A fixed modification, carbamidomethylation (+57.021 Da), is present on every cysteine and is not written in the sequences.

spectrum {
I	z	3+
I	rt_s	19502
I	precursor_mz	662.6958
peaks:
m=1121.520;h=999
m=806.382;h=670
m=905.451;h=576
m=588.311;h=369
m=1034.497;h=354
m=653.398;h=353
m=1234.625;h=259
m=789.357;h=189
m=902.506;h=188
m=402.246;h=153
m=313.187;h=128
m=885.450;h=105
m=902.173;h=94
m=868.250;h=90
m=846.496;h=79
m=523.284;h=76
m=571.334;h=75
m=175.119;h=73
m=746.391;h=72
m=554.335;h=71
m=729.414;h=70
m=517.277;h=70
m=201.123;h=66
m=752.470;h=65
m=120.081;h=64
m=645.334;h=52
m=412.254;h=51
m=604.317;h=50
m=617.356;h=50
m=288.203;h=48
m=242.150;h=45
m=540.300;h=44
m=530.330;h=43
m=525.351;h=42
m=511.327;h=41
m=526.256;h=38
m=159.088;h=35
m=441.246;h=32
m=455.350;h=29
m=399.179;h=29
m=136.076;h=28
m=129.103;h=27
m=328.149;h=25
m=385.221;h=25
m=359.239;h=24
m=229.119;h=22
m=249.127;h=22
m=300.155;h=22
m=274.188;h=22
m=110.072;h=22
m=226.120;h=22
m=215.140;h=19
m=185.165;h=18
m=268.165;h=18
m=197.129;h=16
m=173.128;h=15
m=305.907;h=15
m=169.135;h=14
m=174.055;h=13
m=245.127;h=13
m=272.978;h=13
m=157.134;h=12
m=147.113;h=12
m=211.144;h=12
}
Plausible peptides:
1. LQALQVVLSEVW(diox)ADQVR 90%
Mods: dioxidation on W12
Mass error: +3.7 ppm
Intensity explained: 72%
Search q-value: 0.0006
Source protein: Thioredoxin domain protein (BN1205_075635, A0A0F7UZN1)
Position in protein: 487-503
Protein's organism: Toxoplasma gondii
Order taken from the database: L1-Q2, L4-Q5
Fragment ions: int(LS-CO) at 173.13, y1 at 175.12, int(LS) at 201.12, int(EV) at 229.12, b2 at 242.15, y2 at 274.19, b3 at 313.19, y3-NH3 at 385.22, y3 at 402.25, int(ALQV) at 412.25, int(QALQ) at 441.25, y4 at 517.28, b5 at 554.34, y5 at 588.31, b6 at 653.40, b7 at 752.47, y6-NH3 at 789.36, y6 at 806.38, y7 at 905.45, y8 at 1034.50, y9 at 1121.52, y10 at 1234.63

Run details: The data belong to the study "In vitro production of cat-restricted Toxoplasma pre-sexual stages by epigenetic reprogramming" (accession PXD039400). The study covers Homo sapiens and Toxoplasma gondii RH. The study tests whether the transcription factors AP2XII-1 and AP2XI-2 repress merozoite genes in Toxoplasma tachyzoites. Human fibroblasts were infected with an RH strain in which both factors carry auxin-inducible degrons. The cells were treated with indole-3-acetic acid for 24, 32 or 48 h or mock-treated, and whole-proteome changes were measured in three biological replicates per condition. The digestion used trypsin. Instrument = Q Exactive HF.